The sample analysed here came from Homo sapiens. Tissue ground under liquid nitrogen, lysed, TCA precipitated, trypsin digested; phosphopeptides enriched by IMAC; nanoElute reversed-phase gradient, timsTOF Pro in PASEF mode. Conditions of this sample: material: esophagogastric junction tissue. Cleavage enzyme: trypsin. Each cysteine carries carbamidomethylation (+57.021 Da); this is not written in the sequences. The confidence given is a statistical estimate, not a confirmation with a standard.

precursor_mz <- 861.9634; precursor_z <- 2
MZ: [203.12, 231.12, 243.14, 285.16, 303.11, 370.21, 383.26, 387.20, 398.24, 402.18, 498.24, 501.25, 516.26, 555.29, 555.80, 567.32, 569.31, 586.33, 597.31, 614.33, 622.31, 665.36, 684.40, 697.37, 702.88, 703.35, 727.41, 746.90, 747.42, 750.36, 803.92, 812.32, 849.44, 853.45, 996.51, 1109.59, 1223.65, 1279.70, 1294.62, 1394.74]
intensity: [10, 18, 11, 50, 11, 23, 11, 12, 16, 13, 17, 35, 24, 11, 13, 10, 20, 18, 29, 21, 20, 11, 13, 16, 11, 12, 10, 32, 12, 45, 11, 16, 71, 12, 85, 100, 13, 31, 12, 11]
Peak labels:
203.12  a2
231.12  b2
285.16  internal NGI
398.24  internal NGIL
402.18  internal MVNG
501.25  b5
555.29  y8²⁺
555.80  y8²⁺+i
586.33  a6
597.31  b6-NH3
614.33  b6
622.31  y4
697.37  y11²⁺
727.41  b7
746.90  y12²⁺
750.36  y5
803.92  y13-NH3²⁺
849.44  y6
853.45  p-NH3²⁺
996.51  y7
1109.59  y8
1279.70  y10
Putative IDs:
- VMVNGILFVQYFHR, 99%
Explained intensity: 73%
Bonds covered: 9 of 13
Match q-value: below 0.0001